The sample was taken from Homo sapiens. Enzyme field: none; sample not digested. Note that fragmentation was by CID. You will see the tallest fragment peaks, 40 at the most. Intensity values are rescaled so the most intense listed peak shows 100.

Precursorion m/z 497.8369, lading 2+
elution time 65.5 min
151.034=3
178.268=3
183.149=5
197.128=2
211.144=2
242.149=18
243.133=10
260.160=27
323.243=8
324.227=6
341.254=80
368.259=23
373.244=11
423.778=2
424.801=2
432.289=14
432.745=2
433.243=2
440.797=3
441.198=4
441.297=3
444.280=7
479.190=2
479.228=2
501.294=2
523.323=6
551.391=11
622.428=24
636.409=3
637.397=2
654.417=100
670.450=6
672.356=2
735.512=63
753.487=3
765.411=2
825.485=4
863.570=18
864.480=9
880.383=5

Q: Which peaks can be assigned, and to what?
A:
260.16: y2
373.24: y3
444.28: y4
654.42: y6
753.49: y7
341.25: b3
551.39: b5
622.43: b6
735.51: b7
368.26: b7^2+
863.57: b8
432.29: b8^2+
242.15: y2-H2O
243.13: y2-NH3
637.40: y6-NH3
323.24: b3-H2O
324.23: b3-NH3
211.14: b4-NH3^2+
423.78: b8-NH3^2+
197.13: VP internal
523.32: PIAIQ internal

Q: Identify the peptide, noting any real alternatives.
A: KIVPIAIQL
Chance of being right: 99%

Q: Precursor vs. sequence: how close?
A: The m/z should be 497.8366 in theory, so the error is +0.6 ppm.